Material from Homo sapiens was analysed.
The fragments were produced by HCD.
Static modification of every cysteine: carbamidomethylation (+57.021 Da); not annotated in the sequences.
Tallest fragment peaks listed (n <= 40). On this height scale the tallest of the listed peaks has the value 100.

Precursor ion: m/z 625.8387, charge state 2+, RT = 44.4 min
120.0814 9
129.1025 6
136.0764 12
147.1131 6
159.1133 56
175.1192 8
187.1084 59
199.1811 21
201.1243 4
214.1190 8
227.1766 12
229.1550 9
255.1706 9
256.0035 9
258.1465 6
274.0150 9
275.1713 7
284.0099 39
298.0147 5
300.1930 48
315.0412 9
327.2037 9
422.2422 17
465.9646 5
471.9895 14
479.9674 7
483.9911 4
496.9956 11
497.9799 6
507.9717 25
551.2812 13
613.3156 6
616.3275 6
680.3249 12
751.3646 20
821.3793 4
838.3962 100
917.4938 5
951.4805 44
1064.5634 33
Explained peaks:
m/z 838.3962: y7+
m/z 187.1084: b2+
m/z 159.1133: a2+
m/z 300.1930: b3+
m/z 951.4805: y8+
m/z 1064.5634: y9+
m/z 199.1811: internal-LL-CO
m/z 751.3646: y6+
m/z 422.2422: y3+
m/z 551.2812: y4+
m/z 227.1766: internal-LL
m/z 680.3249: y5+
m/z 120.0814: imm(F)
m/z 275.1713: y2+
m/z 147.1131: y1+
m/z 258.1465: y2-NH3+
m/z 129.1025: y1-H2O+
m/z 201.1243: internal-LS
Proposed peptide: SVLLSAEEFQK
Assignment confidence: 0.99
Chemical formula: C56H91N13O19
Calculated monoisotopic mass: 1249.6554 Da
Matched intensity: 69%
Cleavages seen: 9 of 10
Source protein: Two pore channel protein 2 (TPCN2, Q8NHX9)
Taxon: Homo sapiens